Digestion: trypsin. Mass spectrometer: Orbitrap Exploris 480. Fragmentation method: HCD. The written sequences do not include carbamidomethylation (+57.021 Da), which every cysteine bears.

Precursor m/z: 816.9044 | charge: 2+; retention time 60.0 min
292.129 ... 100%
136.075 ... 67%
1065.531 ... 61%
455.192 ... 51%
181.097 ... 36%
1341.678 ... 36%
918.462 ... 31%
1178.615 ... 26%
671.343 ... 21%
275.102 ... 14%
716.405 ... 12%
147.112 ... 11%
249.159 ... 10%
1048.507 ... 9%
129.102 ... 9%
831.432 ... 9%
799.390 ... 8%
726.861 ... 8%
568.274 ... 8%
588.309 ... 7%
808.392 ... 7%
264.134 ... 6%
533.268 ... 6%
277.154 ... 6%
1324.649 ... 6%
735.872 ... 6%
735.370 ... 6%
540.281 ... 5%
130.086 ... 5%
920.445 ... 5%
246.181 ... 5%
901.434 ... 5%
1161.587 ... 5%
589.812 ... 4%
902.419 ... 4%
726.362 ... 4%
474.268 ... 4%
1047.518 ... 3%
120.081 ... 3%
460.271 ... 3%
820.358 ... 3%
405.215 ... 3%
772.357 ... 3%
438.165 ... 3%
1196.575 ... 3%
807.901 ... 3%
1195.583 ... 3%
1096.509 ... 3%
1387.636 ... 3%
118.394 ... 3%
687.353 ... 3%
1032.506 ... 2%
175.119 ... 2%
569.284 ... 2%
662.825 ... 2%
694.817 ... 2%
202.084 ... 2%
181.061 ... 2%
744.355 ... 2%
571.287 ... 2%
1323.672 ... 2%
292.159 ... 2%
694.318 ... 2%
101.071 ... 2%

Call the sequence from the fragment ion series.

The neutral mass calculated from the precursor m/z 816.9044 and charge 2+ is 1631.794 Da.

The y ions, taken from the C-terminus, build up from water plus a proton (19.018):
y1 147.112: +128.094 = K
y2 246.181: +99.069 = V
y4 474.268: +228.087 = tentatively M + P, or N + N, order unknown
y5 588.309: +114.041 = N
y6 716.405: +128.096 = K
y7 831.432: +115.027 = D
y8 918.462: +87.030 = S
y9 1065.531: +147.069 = F
y10 1178.615: +113.084 = L/I
y11 1341.678: +163.063 = Y
From the last y ion up to MH+: 291.12 = tentatively Q + Y, order unknown

b fragments, read from the N-terminus, starting with one proton (1.007):
b2 292.129: +291.122 = tentatively Q + Y, order unknown
b3 455.192: +163.063 = Y
b4 568.274: +113.082 = L/I
b? 1387.636: +819.362 = a stretch that the mass alone does not identify
(MH+ - H2O) less the final b ion: 227.15 = tentatively A + R, or K + V, order unknown

Combined: [gap 291.122]YLFSDKN[gap 228.087]VK. These steps give only the mass of each gap. L stands for leucine or isoleucine, which have the same mass.

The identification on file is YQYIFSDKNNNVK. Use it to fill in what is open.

291.122: YQ, 291.122 by calculation
228.087: NN, 228.086 by calculation
Calculated mass 1631.794 Da; observed 1631.794 Da.

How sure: secure, 99%
Ions assigned: 147.112 is y1, 246.181 is y2, 474.268 is y4, 588.309 is y5, 716.405 is y6, 831.432 is y7, 918.462 is y8, 1065.531 is y9, 533.268 is y9^2, 1178.615 is y10, 589.812 is y10^2, 1341.678 is y11, 671.343 is y11^2, 735.370 is y12^2, 292.129 is b2, 455.192 is b3, 568.274 is b4, 1387.636 is b11, 694.318 is b11^2, 129.102 is y1-18, 130.086 is y1-17, 571.287 is y5-17, 901.434 is y8-17, 1047.518 is y9-18, 1048.507 is y9-17, 1161.587 is y10-17, 1323.672 is y11-18, 1324.649 is y11-17, 662.825 is y11-17^2, 726.362 is y12-18^2, 726.861 is y12-17^2, 275.102 is b2-17, 438.165 is b3-17, 264.134 is a2, 540.281 is a4, 807.901 is parent-18^2, 808.392 is parent-17^2, 249.159 is int(YI-28), 277.154 is int(YI), 405.215 is int(QYI), 101.071 is Q immonium, 120.081 is F immonium, 136.075 is Y immonium, 694.817 is b11^2 iso1, 735.872 is y12^2 iso1